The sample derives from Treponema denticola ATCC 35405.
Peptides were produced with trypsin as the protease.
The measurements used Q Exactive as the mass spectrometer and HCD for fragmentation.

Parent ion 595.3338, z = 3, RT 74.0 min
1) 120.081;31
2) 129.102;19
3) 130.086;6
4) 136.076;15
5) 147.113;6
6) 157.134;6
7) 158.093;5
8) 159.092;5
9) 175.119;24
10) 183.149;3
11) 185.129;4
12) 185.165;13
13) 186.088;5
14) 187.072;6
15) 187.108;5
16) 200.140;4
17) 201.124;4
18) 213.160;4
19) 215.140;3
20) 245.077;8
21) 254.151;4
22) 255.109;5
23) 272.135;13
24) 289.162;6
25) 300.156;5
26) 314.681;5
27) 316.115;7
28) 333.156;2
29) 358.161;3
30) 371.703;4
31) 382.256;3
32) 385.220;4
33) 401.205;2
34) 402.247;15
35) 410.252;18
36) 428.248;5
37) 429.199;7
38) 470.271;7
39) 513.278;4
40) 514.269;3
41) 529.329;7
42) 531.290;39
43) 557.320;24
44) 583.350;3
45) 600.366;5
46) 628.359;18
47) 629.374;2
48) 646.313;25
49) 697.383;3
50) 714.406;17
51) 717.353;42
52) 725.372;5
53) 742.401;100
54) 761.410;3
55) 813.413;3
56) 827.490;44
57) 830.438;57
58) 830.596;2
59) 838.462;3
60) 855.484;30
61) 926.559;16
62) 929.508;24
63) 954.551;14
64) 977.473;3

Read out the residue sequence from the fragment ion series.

The precursor, m/z 595.3338 with charge state 3+, has neutral mass 1782.980 Da.

Take water plus a proton (19.018) as the start and read the y series from the C-terminus:
y1 175.119: +156.101 = R
y2 289.162: +114.043 = N
y3 402.247: +113.085 = L/I
y4 531.290: +129.043 = E
y5 646.313: +115.023 = D
y6 717.353: +71.040 = A
y7 830.438: +113.085 = L/I
y8 929.508: +99.070 = V
What is left from the last y ion to MH+: 854.48 = a gap of unknown composition

For the b series, read from the N-terminus and start from a proton (1.007):
b 410.252: +409.245 = a gap of unknown composition
b 557.320: +147.068 = F
b 628.359: +71.039 = A
b 742.401: +114.042 = N
b 855.484: +113.083 = L/I
b 954.551: +99.067 = V

That gives [409.245 Da]FANLVLADELNR; these steps do not settle the rest. Read L as L or I.

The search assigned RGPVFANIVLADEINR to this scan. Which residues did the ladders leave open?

RGPV weighs 409.244, for the gap of 409.245.
Total: 1782.974 Da calculated, 1782.980 Da from the precursor.

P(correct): 99%
Annotated peaks: 120.081 is immonium F, 157.134 is internal-LA-28, 158.093 is y1-17, 175.119 is y1, 185.129 is internal-LA, 185.165 is internal-IV-28, 186.088 is internal-AN, 187.072 is internal-AD, 213.160 is internal-IV, 245.077 is internal-DE, 254.151 is internal-GPV, 272.135 is y2-17, 289.162 is y2, 300.156 is internal-LAD, 314.681 is b6^2+, 316.115 is internal-ADE, 333.156 is internal-FAN, 358.161 is internal-DEI, 371.703 is b7^2+, 382.256 is a4, 385.220 is y3-17, 402.247 is y3, 410.252 is b4, 428.248 is b8^2+, 429.199 is internal-LADE, 513.278 is y4-18, 529.329 is a5, 531.290 is y4, 557.320 is b5, 600.366 is a6, 628.359 is b6, 646.313 is y5, 714.406 is a7, 717.353 is y6, 725.372 is b7-17, 742.401 is b7, 813.413 is y7-17, 827.490 is a8, 830.438 is y7, 838.462 is b8-17, 855.484 is b8, 926.559 is a9, 929.508 is y8, 954.551 is b9